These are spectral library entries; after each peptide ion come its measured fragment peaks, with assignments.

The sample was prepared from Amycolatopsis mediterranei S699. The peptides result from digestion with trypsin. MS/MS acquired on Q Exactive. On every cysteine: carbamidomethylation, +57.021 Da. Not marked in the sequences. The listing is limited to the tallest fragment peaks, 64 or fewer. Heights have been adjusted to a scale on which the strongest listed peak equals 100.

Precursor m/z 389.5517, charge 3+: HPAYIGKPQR
[83.0606,3]
[84.0444,3] <imm(Q-NH3)>
[84.0811,24] <imm(K-NH3)>
[86.0967,42] <imm(L/I)>
[101.0709,3] <imm(Q)>
[110.0713,100] <imm(H)>
[120.0807,11]
[129.0658,3]
[129.1020,71]
[136.0754,20] <imm(Y)>
[141.1020,14] <int PA-CO>
[143.1173,4]
[147.1125,9]
[157.1333,3]
[158.0916,5] <y1-NH3>
[169.0968,28] <int PA>
[173.1278,3]
[175.1185,48] <y1>
[178.0531,3]
[186.1234,19] <int GK>
[193.0961,3]
[200.6182,15] <y3++>
[207.1128,3]
[207.7213,5]
[209.1027,3]
[215.1375,5]
[226.1171,5] <int PQ>
[234.0906,6]
[235.1189,18] <b2>
[249.1590,7]
[262.0854,3]
[274.1865,29]
[288.1445,18] <b3-H2O>
[303.1760,6] <y2>
[304.1635,4]
[306.1548,5] <b3>
[332.1591,22] <int PAY>
[349.7178,4] <y6++>
[383.2025,7] <y3-NH3>
[400.2290,80] <y3>
[403.2314,6]
[417.2468,5]
[431.2490,8] <y7++>
[451.2085,7] <b4-H2O>
[466.7688,6] <y8++>
[469.2169,14] <b4>
[503.2538,5]
[515.2946,14] <y9++>
[516.3113,9]
[528.3231,7] <y4>
[536.2917,5]
[551.2558,5]
[554.3033,4]
[564.2919,4] <b5-H2O>
[569.3398,6]
[582.3084,5]
[585.3453,44] <y5>
[593.3126,4]
[603.3445,11]
[621.3113,6] <b6-H2O>
[639.3198,4] <b6>
[698.4316,17] <y6>
[861.4888,15] <y7>
[932.5255,8] <y8>
Estimated probability: 99%

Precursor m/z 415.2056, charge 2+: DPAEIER
[70.0657,100] <imm(P)>
[72.0813,13]
[84.0811,5]
[86.0968,22] <imm(L/I)>
[88.0397,10] <a1>
[102.0550,4] <imm(E)>
[110.0711,1]
[112.0867,1] <imm(R-NH3)>
[125.0704,6]
[129.1026,7]
[136.0756,4]
[141.1021,11] <int PA-CO>
[143.1181,6]
[151.0865,4]
[157.1324,1]
[158.0920,4] <y1-NH3>
[167.0815,9]
[168.0655,2]
[169.0971,10] <int PA>
[171.1484,2]
[173.0919,5] <int AE-CO>
[175.1187,33] <y1>
[185.0918,68] <a2>
[195.0766,5] <b2-H2O>
[196.0598,6]
[197.1275,1]
[201.0865,5] <int AE>
[207.0763,3]
[208.1367,4]
[208.1608,2]
[213.0866,39] <b2>
[215.1386,2]
[224.1021,4]
[249.0868,6]
[250.6444,3]
[266.1132,7] <b3-H2O>
[269.1246,4]
[284.1230,21] <b3>
[286.1491,1] <y2-H2O>
[287.1346,5] <y2-NH3>
[298.1384,4] <int PAE>
[304.1605,24] <y2>
[308.1246,6]
[314.1594,4]
[348.6867,3] <y6-H2O++>
[357.6408,1]
[357.6918,44] <y6++>
[362.6830,7]
[385.1743,1]
[388.6824,2]
[397.6864,13]
[400.2173,1] <y3-NH3>
[406.7487,1]
[413.1671,7] <b4>
[417.2447,45] <y3>
[421.2050,2]
[500.2808,3]
[528.2776,19] <y4-H2O>
[529.2739,3]
[546.2874,67] <y4>
[581.3019,5]
[617.3244,94] <y5>
[627.3019,3]
[714.3734,2] <y6>
Estimated probability: 99%

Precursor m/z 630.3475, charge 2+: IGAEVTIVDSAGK
[110.0719,9]
[120.0806,6]
[121.8162,5]
[129.1019,11] <y1-H2O>
[136.0749,8]
[147.1127,9] <y1>
[159.0763,17]
[171.1126,29] <b2>
[175.1185,11]
[178.0532,20]
[183.1126,32]
[187.1068,7] <y2-NH3>
[187.1434,6]
[201.0881,7]
[201.1228,56]
[210.0247,45]
[211.1082,8]
[215.1391,6]
[229.1189,25]
[242.1500,11] <b3>
[258.1088,6] <int GAE>
[282.1808,8]
[303.6865,10]
[310.1760,10]
[317.2175,8]
[337.2155,8]
[339.0112,6]
[357.1758,6] <int GAEV>
[362.2003,11] <y4>
[371.1935,17] <b4>
[477.2316,6] <y5>
[486.2611,18]
[487.3223,26]
[574.3556,100]
[576.2990,22] <y6>
[595.3074,9]
[620.8257,7]
[621.3188,7]
[673.4246,61]
[689.3834,10] <y7>
[790.4269,41] <y8>
[889.4933,24] <y9>
[901.5365,40]
[1018.5012,6]
[1146.5945,9] <y12>
Estimated probability: 99%

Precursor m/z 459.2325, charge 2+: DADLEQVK
[70.0657,17]
[72.0813,100] <imm(V)>
[74.0604,6]
[84.0448,9] <imm(E-H2O)>
[84.0812,20] <imm(K-NH3)>
[86.0969,35] <imm(L/I)>
[88.0397,12] <a1>
[101.0707,3] <imm(Q)>
[102.0552,11] <imm(E)>
[110.0713,6]
[120.0803,4]
[129.0660,4]
[129.1022,16] <y1-H2O>
[130.0857,5] <y1-NH3>
[141.0653,9]
[143.1174,7]
[147.1126,11] <y1>
[154.0858,6]
[158.0920,3]
[159.0763,53] <a2>
[175.1186,24]
[181.0608,5]
[183.1122,3]
[187.0710,24] <b2>
[187.1070,6]
[187.1438,5]
[197.1282,7]
[197.1641,4]
[199.0710,8]
[201.1236,9]
[215.1032,6]
[215.1375,3]
[217.0809,5]
[227.0655,12]
[228.1334,3]
[229.1168,4]
[232.1399,11]
[234.1443,2]
[245.0755,11]
[246.1795,4] <y2>
[258.1445,2]
[271.1753,4]
[280.1287,3]
[288.2014,10]
[298.1394,10]
[302.0977,8] <b3>
[326.1329,3]
[345.2263,4]
[389.2486,16]
[395.1556,4]
[441.1585,4]
[442.2778,8]
[461.2887,6]
[486.2822,3]
[503.2788,6] <y4>
[504.2809,7]
[505.2941,8]
[575.3133,50]
[617.3741,9]
[674.3849,11]
[691.3995,13]
[731.3869,5] <y6>
[732.3974,18]
[733.3882,5]
Estimated probability: 98%